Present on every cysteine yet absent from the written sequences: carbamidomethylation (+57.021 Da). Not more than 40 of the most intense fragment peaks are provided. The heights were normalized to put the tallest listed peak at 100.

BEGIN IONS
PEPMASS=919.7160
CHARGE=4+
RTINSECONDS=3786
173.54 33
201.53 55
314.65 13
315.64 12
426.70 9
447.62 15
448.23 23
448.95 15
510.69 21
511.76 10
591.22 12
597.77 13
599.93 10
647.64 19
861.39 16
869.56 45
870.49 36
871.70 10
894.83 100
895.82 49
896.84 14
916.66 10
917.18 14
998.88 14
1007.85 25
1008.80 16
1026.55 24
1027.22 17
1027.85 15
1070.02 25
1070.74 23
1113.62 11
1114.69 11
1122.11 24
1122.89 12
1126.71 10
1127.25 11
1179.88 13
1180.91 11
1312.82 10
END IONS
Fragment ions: y4 510.69, y5 +S 597.77, y8 +PSL 894.83, y8^2+ 448.23, y9 +L 1007.85, y23^3+ 869.56, b2 +SL 201.53, b3 +L 314.65, a2 173.54, y4 13C 511.76, y8 13C 895.82, y9 13C 1008.80
Peptide call: SLLPNSSQDELMEVEKSEQPLSQVLPSLSPEHK
Est. probability: 0.90
Elemental formula: C158H259N41O57S
Explained intensity: 49%
Cleavages seen: 7 of 32
From protein: Serine/arginine repetitive matrix protein 2 (Srrm2, Q8BTI8)
Residues: 1188-1220
Protein's organism: Mus musculus
Order not shown by the fragments: S1-L2, P4-E10, L11-V24, P26-L28, P30-K33

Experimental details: The sample was sourced from Mus musculus. Recorded for this sample: strain: embryonic stem cells; material: nuclear extract; genotype: FLAG-BMAL1 expressing; treatment: anti-FLAG immunoprecipitation; extract: anti-FLAG pull-down, on-bead tryptic digest. Digest: trypsin. The mass spectrometer used was LTQ Orbitrap, with HCD as the fragmentation method. Fragment m/z values are accurate only to about 0.5.